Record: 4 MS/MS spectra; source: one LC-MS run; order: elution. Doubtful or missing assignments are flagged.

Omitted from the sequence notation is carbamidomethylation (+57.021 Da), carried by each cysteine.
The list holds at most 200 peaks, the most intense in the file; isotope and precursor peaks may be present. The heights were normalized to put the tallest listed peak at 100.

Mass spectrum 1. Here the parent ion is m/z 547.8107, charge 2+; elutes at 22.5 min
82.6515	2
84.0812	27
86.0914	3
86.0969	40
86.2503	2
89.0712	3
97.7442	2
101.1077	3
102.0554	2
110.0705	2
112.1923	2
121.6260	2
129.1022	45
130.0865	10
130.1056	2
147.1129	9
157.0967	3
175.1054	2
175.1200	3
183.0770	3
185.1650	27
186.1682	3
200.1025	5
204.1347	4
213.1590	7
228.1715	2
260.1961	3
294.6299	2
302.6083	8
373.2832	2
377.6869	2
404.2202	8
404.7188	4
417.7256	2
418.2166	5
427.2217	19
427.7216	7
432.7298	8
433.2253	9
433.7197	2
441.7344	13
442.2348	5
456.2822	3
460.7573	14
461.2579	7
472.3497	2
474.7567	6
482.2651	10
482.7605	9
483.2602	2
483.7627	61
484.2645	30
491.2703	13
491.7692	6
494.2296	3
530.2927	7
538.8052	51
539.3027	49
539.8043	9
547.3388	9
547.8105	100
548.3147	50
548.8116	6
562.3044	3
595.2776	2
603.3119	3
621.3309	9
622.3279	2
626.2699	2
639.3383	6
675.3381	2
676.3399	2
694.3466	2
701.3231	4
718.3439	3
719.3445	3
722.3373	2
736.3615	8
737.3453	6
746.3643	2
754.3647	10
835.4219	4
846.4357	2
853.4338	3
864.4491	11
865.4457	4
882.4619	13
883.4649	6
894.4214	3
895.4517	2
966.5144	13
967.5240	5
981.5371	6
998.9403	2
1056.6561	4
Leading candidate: IVKDEVILK, carrying a calcium ion in place of two protons (+37.947 Da) at an undetermined site
How sure: high
Other candidates: none
Protein's organism: Aspergillus brasiliensis
Peak annotations:
y1	147.1129
y2	260.1961
y3	373.2832
y4	472.3497
y5	639.3383
y6	754.3647
y6^2	377.6869
y7	882.4619
y7^2	441.7344
y8	981.5371
y8^2	491.2703
b2	213.1590
b4	456.2822
b6	722.3373
b7	835.4219
b7^2	418.2166
b8^2	474.7567
y1-H2O	129.1022
y1-NH3	130.0865
y5-H2O	621.3309
y6-H2O	736.3615
y6-NH3	737.3453
y7-H2O	864.4491
y7-H2O^2	432.7298
y7-NH3^2	433.2253
y8-H2O^2	482.2651
y8-NH3^2	482.7605
a2	185.1650
a6	694.3466
parent-H2O^2	538.8052
parent^2	547.8105
internal VK	228.1715
K-NH3 immonium	84.0812
L/I immonium	86.0969
K immonium	101.1077
y1-H2O iso1	130.1056
a2 iso1	186.1682
y7^2 iso1	442.2348
y8-NH3^2 iso1	483.2602
y8^2 iso1	491.7692
parent-H2O^2 iso1	539.3027
parent-H2O^2 iso2	539.8043
parent^2 iso1	548.3147
parent^2 iso2	548.8116
y7-H2O iso1	865.4457
y7 iso1	883.4649

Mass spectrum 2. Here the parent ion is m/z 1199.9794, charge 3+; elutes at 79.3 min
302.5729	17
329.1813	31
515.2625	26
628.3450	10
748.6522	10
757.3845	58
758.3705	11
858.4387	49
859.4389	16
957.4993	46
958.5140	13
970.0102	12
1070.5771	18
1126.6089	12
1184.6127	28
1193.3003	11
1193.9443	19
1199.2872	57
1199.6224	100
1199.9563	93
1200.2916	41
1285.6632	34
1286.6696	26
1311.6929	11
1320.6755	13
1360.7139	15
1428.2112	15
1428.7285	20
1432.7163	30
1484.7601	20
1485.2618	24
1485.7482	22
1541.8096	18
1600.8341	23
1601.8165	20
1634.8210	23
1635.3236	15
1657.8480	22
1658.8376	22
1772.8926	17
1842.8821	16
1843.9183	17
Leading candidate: SLQWLLESGRKENVLANGPAFTNLVTPENLER via the M+2 peak
How sure: high
Other candidates: none
Modifications: none; Matched intensity: 78%; Protein's organism: Aspergillus brasiliensis; Order not fixed by the main ion series: S1-Q3, E7-S8, G9-N13, V14-N17, P19-A20, L24-V25, P27-R32
Peak annotations:
y6	757.3845
y7	858.4387
y9	1070.5771
y10	1184.6127
y11	1285.6632
y12	1432.7163
y14	1600.8341
y15	1657.8480
y26^2	1428.2112
y27^2	1484.7601
b3	329.1813
b4	515.2625
b5	628.3450
b8	957.4993
b13	1541.8096
b17^2	970.0102
b24-NH3^2	1311.6929
b25-H2O^2	1360.7139
parent-H2O^3	1193.3003
parent^3	1199.2872
y7 iso1	859.4389
parent^3 iso1	1199.6224
parent^3 iso2	1199.9563
parent^3 iso3	1200.2916
y11 iso1	1286.6696
y27^2 iso1	1485.2618
y15 iso1	1658.8376

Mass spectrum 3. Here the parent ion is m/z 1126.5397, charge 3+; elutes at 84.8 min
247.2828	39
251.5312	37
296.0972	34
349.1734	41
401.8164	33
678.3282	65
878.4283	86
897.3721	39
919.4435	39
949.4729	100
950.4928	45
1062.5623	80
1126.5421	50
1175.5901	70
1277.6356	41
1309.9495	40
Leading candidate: EATVSDSDKPYSEVLDNFTSQLASLSLEDSK via the M+2 peak
How sure: low
Other candidates: none
Peak annotations:
y3	349.1734
y6	678.3282
y8	878.4283
y9	949.4729
y10	1062.5623
y12	1277.6356

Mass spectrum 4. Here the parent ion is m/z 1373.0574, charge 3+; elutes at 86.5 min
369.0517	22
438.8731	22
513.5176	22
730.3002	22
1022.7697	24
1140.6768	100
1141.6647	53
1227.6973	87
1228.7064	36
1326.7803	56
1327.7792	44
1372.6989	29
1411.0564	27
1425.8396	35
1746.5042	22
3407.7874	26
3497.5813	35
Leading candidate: M(ox)NGTADSITSIINNLNAAKLDESAEVVVSPPTLYLLPAR via the M+3 peak
How sure: low
Other candidates: M(ox)N(deam)GTADSITSIINNLNAAKLDESAEVVVSPPTLYLLPAR via the M+2 peak - very low
Peak annotations (best match):
y10	1140.6768
y11	1227.6973
y12	1326.7803
y13	1425.8396
y11 iso1	1228.7064
y12 iso1	1327.7792

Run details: The sample was sourced from Aspergillus brasiliensis CBS 101740. Shotgun proteomics compared Aspergillus brasiliensis conidia exposed to a high-fluence pulsed-light treatment (xenon lamp) with untreated conidia, to assess molecular alterations such as oxidative damage. Four biological replicates per condition, label-free. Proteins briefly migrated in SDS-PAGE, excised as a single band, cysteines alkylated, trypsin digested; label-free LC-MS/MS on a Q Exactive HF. Sample details: strain: CBS 101740; material: conidia; treatment: untreated control; dose: 0 J/cm2. The digesting enzyme was trypsin. For these measurements the instrument was Q Exactive HF.